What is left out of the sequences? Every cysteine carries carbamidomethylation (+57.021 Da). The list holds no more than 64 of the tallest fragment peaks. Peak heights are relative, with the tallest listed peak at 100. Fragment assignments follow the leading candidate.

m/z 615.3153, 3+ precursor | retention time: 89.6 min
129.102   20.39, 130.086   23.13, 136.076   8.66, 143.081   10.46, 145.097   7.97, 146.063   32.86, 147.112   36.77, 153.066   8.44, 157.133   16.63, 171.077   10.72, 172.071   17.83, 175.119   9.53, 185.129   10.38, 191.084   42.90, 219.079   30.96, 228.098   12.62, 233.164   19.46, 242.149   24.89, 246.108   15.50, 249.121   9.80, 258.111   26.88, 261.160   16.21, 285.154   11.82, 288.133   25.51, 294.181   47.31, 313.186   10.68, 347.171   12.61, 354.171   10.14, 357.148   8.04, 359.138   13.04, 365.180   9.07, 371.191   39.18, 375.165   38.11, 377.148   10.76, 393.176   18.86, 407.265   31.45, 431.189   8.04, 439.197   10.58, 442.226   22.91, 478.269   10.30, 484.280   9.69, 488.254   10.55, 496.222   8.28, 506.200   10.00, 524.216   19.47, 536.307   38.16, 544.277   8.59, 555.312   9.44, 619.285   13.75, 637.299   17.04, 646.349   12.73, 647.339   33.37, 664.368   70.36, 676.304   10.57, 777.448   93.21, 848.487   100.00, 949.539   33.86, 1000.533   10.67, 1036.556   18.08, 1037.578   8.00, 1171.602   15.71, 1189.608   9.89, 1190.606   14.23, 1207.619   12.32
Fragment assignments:
y1: 147.11
y2: 294.18
y3: 407.27
y4: 536.31
y5: 664.37
y6: 777.45
y7: 848.49
y8: 949.54
y9: 1036.56
y11: 1207.62
b2: 219.08
b4: 377.15
b5: 524.22
b6: 637.30
y1-H2O: 129.10
y1-NH3: 130.09
y5-H2O: 646.35
y5-NH3: 647.34
y11-H2O: 1189.61
y11-NH3: 1190.61
b4-H2O: 359.14
b6-H2O: 619.29
b7-H2O: 676.30
a2: 191.08
a5: 496.22
internal AI-CO: 157.13
internal GN: 172.07
internal AI: 185.13
internal SGT-H2O: 228.10
internal FI-CO: 233.16
internal IQ: 242.15
internal SGT: 246.11
internal TF: 249.12
internal FI: 261.16
internal IGN: 285.15
internal AIQ: 313.19
internal IQE: 371.19
internal SGTF: 393.18
internal AIQE: 442.23
Best match: MSGTFIGNSTAIQELFK, very high, 99%
Mods: none; Elemental formula: C82H130N20O26S; Theoretical neutral mass: 1842.9186 Da; Mass error: +3.0 ppm; Intensity explained: 75%; Bonds covered: 13 of 16

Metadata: The protease used was trypsin. The measurements used Q Exactive HF-X as the mass spectrometer and HCD for fragmentation.